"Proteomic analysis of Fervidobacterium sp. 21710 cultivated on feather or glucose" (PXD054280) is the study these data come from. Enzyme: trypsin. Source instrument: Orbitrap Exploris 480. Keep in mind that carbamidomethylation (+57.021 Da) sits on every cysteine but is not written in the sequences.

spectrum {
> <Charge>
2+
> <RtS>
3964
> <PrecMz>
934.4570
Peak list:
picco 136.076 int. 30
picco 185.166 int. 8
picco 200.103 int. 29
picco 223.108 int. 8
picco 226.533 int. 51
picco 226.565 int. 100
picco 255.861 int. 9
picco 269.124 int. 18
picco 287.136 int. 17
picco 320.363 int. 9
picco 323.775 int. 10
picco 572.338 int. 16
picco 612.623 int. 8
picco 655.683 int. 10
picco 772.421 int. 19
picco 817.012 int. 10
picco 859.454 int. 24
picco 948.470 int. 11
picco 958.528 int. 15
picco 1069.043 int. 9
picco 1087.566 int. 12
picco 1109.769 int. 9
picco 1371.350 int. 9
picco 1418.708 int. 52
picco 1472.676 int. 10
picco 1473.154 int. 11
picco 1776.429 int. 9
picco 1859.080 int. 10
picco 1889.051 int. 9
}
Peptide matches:
* QASYPSFEVSPDATQLK - probable, 90%
Mods: none
Elemental formula: C83H126N20O29
Error: -0.3 ppm
Intensity explained: 40%
Bonds covered: 7 of 16
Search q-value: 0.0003
Order not shown by the fragments: Q1-A2, P5-F7, P11-K17
Peak labels: {"1418.708": "y(13)", "136.076": "imm(Y)", "200.103": "b(2)", "859.454": "y(8)", "772.421": "y(7)", "269.124": "b(3)-H2O", "287.136": "b(3)", "958.528": "y(9)", "1087.566": "y(10)"}